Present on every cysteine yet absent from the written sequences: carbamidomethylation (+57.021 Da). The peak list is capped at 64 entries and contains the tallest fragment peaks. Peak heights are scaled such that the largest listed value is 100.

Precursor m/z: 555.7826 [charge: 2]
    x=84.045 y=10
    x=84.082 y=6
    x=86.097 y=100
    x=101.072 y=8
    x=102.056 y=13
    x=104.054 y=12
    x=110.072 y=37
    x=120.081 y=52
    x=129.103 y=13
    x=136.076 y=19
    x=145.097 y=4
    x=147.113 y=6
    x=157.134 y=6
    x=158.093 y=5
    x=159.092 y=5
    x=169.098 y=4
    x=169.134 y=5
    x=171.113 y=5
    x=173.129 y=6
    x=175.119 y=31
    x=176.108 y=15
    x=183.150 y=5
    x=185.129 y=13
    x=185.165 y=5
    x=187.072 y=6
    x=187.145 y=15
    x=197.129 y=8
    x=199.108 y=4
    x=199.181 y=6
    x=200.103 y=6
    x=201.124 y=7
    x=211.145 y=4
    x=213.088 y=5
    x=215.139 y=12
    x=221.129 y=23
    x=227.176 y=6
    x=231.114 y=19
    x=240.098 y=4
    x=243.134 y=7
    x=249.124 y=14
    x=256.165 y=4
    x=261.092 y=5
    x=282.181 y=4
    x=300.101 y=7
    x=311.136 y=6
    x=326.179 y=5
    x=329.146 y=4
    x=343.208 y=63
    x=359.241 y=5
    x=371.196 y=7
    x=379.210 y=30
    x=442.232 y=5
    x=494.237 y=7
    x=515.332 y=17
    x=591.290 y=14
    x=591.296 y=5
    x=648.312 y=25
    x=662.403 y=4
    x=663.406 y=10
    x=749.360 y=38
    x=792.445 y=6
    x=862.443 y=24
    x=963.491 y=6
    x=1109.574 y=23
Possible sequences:
- FTLTGPN[+0.9840]GFR, confident, 99%
Mods: deamidation on N7; Elemental formula: C51H75N13O15; Monoisotopic mass: 1109.5506 Da; Error: +0.1 ppm; Share of listed intensity explained: 50%; Bond coverage: 8 of 9; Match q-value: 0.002; Protein match: phospholipase C (plcN2, A0ABY3YY99); Taxon: Streptomyces rimosus; Residues the ladder does not order: G8-F9
Ion assignments: 175.119 (y1), 379.210 (y3), 494.237 (y4), 591.290 (y5), 648.312 (y6), 749.360 (y7), 862.443 (y8), 963.491 (y9), 249.124 (b2), 158.093 (y1-NH3), 231.114 (b2-H2O), 221.129 (a2), 187.145 (int. TL-CO), 197.129 (int. TL-H2O), 213.088 (int. PN[+0.9840]), 215.139 (int. TL), 86.097 (imm(L/I)), 120.081 (imm(F))

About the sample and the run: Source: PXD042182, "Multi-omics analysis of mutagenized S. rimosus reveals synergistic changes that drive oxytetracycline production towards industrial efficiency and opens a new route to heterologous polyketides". Organism(s): Streptomyces rimosus subsp. rimosus. Experimental condition: material: cells. The peptides result from digestion with trypsin. Spectrometer: Q Exactive HF. Fragment m/z values are singly charged equivalents where a charge could be assigned, and as recorded otherwise.